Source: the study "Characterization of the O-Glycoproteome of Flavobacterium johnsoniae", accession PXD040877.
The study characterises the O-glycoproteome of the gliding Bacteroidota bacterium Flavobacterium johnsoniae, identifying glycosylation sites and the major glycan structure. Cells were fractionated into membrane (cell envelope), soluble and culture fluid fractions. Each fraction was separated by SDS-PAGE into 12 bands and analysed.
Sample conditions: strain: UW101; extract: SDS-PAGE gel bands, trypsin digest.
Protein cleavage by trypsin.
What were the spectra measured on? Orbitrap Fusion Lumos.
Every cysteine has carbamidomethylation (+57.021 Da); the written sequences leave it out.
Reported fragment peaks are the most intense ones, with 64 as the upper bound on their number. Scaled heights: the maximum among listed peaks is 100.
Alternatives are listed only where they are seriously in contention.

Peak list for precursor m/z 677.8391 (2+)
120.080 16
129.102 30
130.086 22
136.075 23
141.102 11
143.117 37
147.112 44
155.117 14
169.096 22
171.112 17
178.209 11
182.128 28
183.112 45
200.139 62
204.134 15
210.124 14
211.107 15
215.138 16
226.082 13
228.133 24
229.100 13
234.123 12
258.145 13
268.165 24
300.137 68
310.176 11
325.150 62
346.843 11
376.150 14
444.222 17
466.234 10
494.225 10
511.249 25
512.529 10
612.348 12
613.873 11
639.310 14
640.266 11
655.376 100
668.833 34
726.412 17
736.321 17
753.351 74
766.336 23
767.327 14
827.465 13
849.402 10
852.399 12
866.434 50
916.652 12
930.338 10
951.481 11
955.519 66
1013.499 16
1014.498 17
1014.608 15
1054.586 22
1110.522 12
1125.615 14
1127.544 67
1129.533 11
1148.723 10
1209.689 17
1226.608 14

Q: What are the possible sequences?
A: QVNFINQNSYK (prob. 99%)

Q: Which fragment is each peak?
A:
147.112 → y1
310.176 → y2
511.249 → y4
639.310 → y5
753.351 → y6
866.434 → y7
1013.499 → y8
1127.544 → y9
1226.608 → y10
228.133 → b2
129.102 → y1-H2O
130.086 → y1-NH3
494.225 → y4-NH3
736.321 → y6-NH3
849.402 → y7-NH3
1110.522 → y9-NH3
210.124 → b2-H2O
211.107 → b2-NH3
325.150 → b3-NH3
200.139 → a2
668.833 → prec-H2O^2
120.080 → immonium F
136.075 → immonium Y
1014.498 → y8 M+1
Probable second peptide in the scan: MPAVGATAPPVGSAK, 2+, precursor 677.36. Ions: b2 229.100, b3 300.137, y7 655.376, y8 726.412, y9 827.465, y11 955.519, y12 1054.586, y13 1125.615